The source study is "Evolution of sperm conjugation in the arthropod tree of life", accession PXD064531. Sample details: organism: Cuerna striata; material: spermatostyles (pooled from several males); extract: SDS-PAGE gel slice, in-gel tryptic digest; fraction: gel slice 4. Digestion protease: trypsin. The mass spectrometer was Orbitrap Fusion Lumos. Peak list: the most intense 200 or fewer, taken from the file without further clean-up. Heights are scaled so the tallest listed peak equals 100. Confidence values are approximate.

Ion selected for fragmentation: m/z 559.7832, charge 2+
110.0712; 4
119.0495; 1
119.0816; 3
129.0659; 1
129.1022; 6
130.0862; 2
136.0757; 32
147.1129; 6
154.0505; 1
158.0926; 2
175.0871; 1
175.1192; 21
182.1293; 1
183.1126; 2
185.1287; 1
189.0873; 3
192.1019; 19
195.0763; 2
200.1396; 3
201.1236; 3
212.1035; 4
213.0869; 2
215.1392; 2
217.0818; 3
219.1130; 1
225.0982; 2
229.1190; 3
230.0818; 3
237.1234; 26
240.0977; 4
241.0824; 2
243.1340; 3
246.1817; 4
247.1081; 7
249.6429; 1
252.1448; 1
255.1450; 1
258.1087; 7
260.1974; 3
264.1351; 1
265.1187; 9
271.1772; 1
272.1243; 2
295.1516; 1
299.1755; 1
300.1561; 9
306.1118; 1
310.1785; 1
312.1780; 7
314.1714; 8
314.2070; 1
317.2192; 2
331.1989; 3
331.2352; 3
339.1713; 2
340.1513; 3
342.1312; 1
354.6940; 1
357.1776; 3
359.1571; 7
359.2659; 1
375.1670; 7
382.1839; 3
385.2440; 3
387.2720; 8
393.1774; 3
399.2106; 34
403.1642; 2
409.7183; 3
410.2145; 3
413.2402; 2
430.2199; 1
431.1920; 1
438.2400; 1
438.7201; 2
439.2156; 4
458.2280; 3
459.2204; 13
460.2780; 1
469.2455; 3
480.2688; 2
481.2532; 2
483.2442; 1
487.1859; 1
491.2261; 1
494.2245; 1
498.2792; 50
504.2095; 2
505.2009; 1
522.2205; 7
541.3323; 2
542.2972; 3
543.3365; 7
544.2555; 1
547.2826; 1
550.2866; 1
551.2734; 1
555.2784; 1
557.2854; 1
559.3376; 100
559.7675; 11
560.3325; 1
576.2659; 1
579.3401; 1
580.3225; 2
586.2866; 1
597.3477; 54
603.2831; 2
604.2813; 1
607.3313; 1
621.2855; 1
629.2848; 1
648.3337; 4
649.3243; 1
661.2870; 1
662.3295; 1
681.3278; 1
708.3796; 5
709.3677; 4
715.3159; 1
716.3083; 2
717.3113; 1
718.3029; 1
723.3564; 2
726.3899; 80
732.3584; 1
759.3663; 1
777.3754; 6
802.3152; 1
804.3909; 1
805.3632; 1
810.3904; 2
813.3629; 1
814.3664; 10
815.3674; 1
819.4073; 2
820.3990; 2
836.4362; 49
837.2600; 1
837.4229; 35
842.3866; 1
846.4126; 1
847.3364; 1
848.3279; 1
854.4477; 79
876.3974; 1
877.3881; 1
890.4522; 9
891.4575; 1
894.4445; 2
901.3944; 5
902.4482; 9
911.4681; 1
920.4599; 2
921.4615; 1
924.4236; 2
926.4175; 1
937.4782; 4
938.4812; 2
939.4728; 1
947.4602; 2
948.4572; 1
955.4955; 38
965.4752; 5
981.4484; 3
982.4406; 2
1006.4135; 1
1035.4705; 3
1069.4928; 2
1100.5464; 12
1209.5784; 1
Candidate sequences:
1. YTQEVVSHR (prob. 0.99)
Monoisotopic mass: 1117.5516 Da
Share of listed intensity explained: 60%
Bonds covered: 8 of 8
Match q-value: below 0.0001
Protein match: NADH dehydrogenase [ubiquinone] 1 alpha subcomplex subunit 5 (g.12406, A0A1B6EI81)
Residues: 53-61
Precursor neutral mass: 1117.552 Da
Peaks accounted for: 110.0712: imm H, 136.0757: imm Y, 158.0926: y1-NH3, 175.1192: y1, 201.1236: int EV-CO, 225.0982: int SH, 229.1190: int EV, 237.1234: a2, 240.0977: int QE-H2O, 247.1081: b2-H2O, 249.6429: y4(2+), 258.1087: int QE, 265.1187: b2, 295.1516: y2-NH3, 299.1755: y5(2+), 312.1780: y2, 354.6940: y6-H2O(2+), 357.1776: int QEV, 359.1571: int TQE, 375.1670: b3-H2O, 382.1839: y3-NH3, 393.1774: b3, 399.2106: y3, 458.2280: int TQEV, 469.2455: y8-H2O(2+), 480.2688: y4-H2O, 481.2532: y4-NH3, 494.2245: a4, 498.2792: y4, 504.2095: b4-H2O, 522.2205: b4, 551.2734: precursor-NH3(2+), 579.3401: y5-H2O, 580.3225: y5-NH3, 597.3477: y5, 603.2831: b5-H2O, 604.2813: b5-H2O isotope, 621.2855: b5, 708.3796: y6-H2O, 709.3677: y6-NH3, 726.3899: y6, 836.4362: y7-H2O, 837.4229: y7-NH3, 854.4477: y7, 937.4782: y8-H2O, 938.4812: y8-H2O isotope, 955.4955: y8
Looks chimeric with: HGNSHQGEPR (2+, m/z 559.76): 718.3029: b7, 723.3564: y6, 810.3904: y7, 924.4236: y8, 981.4484: y9